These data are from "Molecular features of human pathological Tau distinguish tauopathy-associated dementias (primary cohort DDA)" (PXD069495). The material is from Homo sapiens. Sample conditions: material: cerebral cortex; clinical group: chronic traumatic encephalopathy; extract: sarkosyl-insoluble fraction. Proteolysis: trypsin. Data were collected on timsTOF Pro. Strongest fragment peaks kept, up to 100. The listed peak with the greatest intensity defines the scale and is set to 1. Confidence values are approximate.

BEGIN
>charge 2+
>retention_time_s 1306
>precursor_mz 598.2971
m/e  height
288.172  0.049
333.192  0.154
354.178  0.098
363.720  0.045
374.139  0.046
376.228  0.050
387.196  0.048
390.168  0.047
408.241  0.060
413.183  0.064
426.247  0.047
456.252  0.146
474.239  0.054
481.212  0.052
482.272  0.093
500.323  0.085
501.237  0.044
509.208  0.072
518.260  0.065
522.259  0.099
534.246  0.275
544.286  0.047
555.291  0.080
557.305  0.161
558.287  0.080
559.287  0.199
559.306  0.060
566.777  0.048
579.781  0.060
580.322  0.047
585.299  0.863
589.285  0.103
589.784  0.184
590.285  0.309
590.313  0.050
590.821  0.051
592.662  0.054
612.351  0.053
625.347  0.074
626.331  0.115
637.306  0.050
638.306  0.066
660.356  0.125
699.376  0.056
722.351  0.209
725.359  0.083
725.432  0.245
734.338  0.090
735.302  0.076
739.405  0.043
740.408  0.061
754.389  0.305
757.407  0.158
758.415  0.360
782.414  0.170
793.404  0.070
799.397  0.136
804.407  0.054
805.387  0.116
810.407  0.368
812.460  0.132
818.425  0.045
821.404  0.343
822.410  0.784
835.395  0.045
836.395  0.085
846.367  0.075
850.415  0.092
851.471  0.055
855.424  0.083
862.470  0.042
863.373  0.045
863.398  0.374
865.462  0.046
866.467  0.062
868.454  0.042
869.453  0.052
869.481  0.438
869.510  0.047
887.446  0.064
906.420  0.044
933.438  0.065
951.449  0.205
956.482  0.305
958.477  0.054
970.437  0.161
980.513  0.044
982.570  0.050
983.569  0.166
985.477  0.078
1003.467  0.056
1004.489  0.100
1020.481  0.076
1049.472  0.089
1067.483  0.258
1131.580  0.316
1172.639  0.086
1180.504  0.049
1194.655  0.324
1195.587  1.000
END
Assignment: KPTM(ox)YPEWK (high)
Chemical formula: C56H82N12O15S | Bond coverage: 6 of 8 | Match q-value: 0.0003 | Source protein: Protein kinase C delta type (PRKCD, Q05655) | Residues: 48-56 | Neutral mass: 1194.580 Da
Annotation: 333.19 -> y2 | 474.24 -> b4 | 534.25 -> y8^2 | 559.29 -> y4 | 589.29 -> precursor-H2O^2 | 589.78 -> precursor-NH3^2 | 637.31 -> b5 | 722.35 -> y5 | 799.40 -> b7-CH4SO | 805.39 -> y6-CH4SO | 846.37 -> b7-NH3 | 863.40 -> b7 | 970.44 -> y7 | 985.48 -> b8-CH4SO | 1049.47 -> b8 | 1067.48 -> y8 | 1195.59 -> precursor